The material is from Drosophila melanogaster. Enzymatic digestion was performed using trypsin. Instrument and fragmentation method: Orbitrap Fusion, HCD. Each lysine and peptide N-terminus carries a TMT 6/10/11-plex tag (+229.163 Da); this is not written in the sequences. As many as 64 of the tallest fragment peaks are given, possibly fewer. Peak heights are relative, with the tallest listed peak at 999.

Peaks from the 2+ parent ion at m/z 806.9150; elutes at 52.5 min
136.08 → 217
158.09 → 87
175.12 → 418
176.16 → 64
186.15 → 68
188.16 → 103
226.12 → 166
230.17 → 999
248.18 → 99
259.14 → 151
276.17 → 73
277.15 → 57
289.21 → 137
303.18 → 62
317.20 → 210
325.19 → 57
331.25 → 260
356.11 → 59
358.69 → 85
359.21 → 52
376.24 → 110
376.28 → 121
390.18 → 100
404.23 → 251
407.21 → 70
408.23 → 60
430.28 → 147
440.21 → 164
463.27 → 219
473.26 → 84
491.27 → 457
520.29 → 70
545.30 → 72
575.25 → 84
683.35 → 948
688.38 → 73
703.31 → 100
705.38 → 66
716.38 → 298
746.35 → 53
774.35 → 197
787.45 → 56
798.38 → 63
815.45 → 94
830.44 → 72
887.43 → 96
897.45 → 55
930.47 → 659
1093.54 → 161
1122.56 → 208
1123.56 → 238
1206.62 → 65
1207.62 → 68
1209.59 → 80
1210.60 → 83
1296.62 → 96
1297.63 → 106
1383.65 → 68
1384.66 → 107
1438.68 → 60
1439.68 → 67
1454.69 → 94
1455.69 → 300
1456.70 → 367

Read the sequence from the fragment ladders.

Precursor m/z 806.9150, charge 2+, neutral mass 1611.815 Da.

y series, C-terminal end first, starting from the mass of water plus a proton (19.018):
y1 175.12: +156.10 = R
y2 276.17: +101.05 = T
y3 407.21: +131.04 = M
y4 520.29: +113.08 = L/I
y5 683.35: +163.06 = Y
y6 798.38: +115.03 = D
y7 897.45: +99.07 = V
y9 1122.56: +225.11 = a gap that fits P + Q (order open)
y10 1209.59: +87.03 = S
y11 1296.62: +87.03 = S
From the last y ion to the intact peptide (MH+): 316.20 = S with the terminal +229.16

b ladder, read from the N-terminal end, beginning with a proton (1.007):
b1 317.20: +316.19 = S with the terminal +229.16
b2 404.23: +87.03 = S
b3 491.27: +87.04 = S
b5 716.38: +225.11 = a gap that fits P + Q (order open)
b6 815.45: +99.07 = V
b7 930.47: +115.02 = D
b8 1093.54: +163.07 = Y
b9 1206.62: +113.08 = L/I
Taking water and the last b ion from MH+ leaves 388.19 = a gap, not read here

These singly charged ions give only part of the sequence: SSS[225.11 Da]VDYLMTR. I and L are not distinguished.

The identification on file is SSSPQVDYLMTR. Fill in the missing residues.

PQ accounts for the 225.11 gap (calc. 225.111).
The peptide's calculated mass is 1611.813 Da.

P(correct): 0.99
Marked peaks: 175.12 y1, 276.17 y2, 407.21 y3, 520.29 y4, 683.35 y5, 798.38 y6, 897.45 y7, 1122.56 y9, 1209.59 y10, 1296.62 y11, 317.20 b1, 404.23 b2, 491.27 b3, 716.38 b5, 815.45 b6, 930.47 b7, 1093.54 b8, 1206.62 b9, 158.09 y1-NH3, 259.14 y2-NH3, 390.18 y3-NH3, 473.26 b3-H2O, 289.21 a1, 376.24 a2, 463.27 a3, 688.38 a5, 787.45 a6, 226.12 int PQ, 277.15 int YL, 325.19 int PQV, 440.21 int PQVD, 136.08 imm. Y, 230.17 whole tag, 1123.56 y9 13C, 1207.62 b9 13C, 1210.60 y10 13C, 1297.63 y11 13C